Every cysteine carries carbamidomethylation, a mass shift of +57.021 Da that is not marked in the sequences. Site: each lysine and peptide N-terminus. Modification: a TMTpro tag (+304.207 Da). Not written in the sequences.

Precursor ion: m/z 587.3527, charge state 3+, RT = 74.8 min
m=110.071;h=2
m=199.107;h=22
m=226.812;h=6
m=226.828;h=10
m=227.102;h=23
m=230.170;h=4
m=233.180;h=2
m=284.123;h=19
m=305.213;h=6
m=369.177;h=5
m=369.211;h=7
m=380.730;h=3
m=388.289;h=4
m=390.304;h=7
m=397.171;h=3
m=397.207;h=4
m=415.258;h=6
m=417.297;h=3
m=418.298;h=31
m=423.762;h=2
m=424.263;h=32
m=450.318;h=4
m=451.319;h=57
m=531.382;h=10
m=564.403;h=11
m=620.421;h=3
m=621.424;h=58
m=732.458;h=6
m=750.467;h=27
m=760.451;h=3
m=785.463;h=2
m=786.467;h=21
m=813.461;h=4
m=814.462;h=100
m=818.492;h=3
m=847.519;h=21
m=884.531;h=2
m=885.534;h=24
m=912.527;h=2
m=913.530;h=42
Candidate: IIN[Ammonia-loss]GEVPEGLK 70%
Peak annotations:
internal-PE-CO: 199.107
internal-PE: 227.102
internal-PEG: 284.123
intact tag: 305.213
a1+: 390.304
internal-IN[Ammonia-loss]GE: 397.171
internal-PEGL: 397.207
y5-H2O++: 415.258
b1+: 418.298
y5++: 424.263
y1+: 451.319
b2+: 531.382
y2+: 564.403
y3+: 621.424
y4-H2O+: 732.458
y4+: 750.467
a5+: 786.467
b5+: 814.462
y5+: 847.519
a6+: 885.534
b6+: 913.530

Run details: Proteolysis: trypsin. Instrument | Orbitrap Fusion Lumos.